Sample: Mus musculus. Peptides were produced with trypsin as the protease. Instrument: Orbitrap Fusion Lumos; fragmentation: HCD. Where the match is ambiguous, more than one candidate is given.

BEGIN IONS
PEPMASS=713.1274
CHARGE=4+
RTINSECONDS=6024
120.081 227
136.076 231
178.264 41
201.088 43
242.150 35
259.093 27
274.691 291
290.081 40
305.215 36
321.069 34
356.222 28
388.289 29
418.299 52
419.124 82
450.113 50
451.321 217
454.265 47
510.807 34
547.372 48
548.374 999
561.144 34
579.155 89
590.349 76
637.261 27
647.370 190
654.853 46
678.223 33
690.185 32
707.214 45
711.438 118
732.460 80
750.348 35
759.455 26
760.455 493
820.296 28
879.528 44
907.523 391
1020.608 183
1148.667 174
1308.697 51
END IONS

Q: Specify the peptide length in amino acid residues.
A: Length: 19 residues.

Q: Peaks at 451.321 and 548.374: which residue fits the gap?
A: Delta = 97.053; match: proline (P) (residue mass 97.053).

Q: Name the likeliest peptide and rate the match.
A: (+304.21)-LGDGLFLQC(+57.02)C(+57.02)EEVAELYPK(+304.21)
Match probability: 0.99

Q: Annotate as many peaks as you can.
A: y1 +K(+304.21) (451.32), y2 +P (548.37), y2²⁺ (274.69), y3 +Y (711.44), y3²⁺ (356.22), b1 +(+304.21)-L (418.30), b3 +GD (590.35), b4 +G (647.37), b5 +L (760.46), b6 +F (907.52), b7 +L (1020.61), b8 +Q (1148.67), b9 +C(+57.02) (1308.70), a5 (732.46), a6 (879.53), int. AE (201.09), int. LQ (242.15), int. EE (259.09), int. C(+57.02)E (290.08), int. C(+57.02)C(+57.02) (321.07), int. C(+57.02)EE (419.12), int. C(+57.02)C(+57.02)E (450.11), int. C(+57.02)C(+57.02)EE (579.16), imm F (120.08), imm Y (136.08), tag ion (305.22)

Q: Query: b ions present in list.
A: b1, b3, b4, b5, b6, b7, b8 and b9.